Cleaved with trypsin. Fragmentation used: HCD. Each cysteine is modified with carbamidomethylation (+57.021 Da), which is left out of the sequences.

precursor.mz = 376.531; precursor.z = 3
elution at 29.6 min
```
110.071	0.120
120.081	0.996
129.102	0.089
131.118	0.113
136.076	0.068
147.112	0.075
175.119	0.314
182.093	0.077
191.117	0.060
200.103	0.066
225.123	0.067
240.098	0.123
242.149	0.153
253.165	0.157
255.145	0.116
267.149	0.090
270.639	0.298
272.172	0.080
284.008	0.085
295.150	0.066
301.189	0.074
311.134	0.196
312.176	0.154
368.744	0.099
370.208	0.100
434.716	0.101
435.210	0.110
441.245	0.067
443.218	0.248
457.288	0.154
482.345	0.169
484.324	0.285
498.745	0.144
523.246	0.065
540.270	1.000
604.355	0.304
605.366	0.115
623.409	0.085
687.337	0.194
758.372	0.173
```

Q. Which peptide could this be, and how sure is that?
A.
  IQQAFPMHR (high, 99%)

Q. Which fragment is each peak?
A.
175.119 y1
312.176 y2
443.218 y3
540.270 y4
270.639 y4++
687.337 y5
758.372 y6
242.149 b2
370.208 b3
441.245 b4
295.150 y2-NH3
523.246 y4-NH3
435.210 y7-NH3++
225.123 b2-NH3
200.103 int QA
110.071 H immonium
120.081 F immonium

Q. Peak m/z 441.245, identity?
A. Assignment for m/z 441.245: b4, i.e. the first 4 residues (IQQA), charge 1+.

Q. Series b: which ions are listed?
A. b2, b3 and b4.